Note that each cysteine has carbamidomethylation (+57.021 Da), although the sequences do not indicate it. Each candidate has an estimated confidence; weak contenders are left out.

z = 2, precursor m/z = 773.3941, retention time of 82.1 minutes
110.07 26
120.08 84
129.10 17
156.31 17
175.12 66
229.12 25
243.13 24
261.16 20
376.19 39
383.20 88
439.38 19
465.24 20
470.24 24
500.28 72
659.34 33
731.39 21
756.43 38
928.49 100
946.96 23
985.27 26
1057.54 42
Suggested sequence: LDFLEGDQKPVER, 90%
Modified residues: none; Elemental formula: C68H108N18O23; Theoretical neutral mass: 1544.7835 Da; Mass error: -6.4 ppm; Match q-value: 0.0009; Protein: EBNA1 binding protein 2 (Ebna1bp2, M0RDZ0); Residues: 210-222; Measured neutral mass: 1544.774 Da; Residues whose order the peaks leave open: L1-D2, L4-E5, G6-D7, Q8-K9, P10-E12
Explained peaks:
175.12  y1+ +R
500.28  y4+ +PVE
756.43  y6+ +QK
928.49  y8+ +GD
659.34  y11++ +FLE
229.12  b2+ +LD
376.19  b3+ +F
243.13  int LE
261.16  int FL
120.08  immonium F

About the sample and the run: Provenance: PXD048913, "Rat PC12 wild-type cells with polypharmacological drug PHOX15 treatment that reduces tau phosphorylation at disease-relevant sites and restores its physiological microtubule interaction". This sample is of Rattus norvegicus origin. The study tests whether the 2-phenyloxazole compound PHOX15, which inhibits tau aggregation and the tau kinases GSK3β and Cdk5, changes protein levels and phosphorylation in neuronal cells. Neuronally differentiated rat PC12 cells were treated with PHOX15 or DMSO carrier and analysed by label-free proteomics and TiO2-enriched phosphoproteomics. The digesting enzyme was trypsin. Acquired on Q Exactive.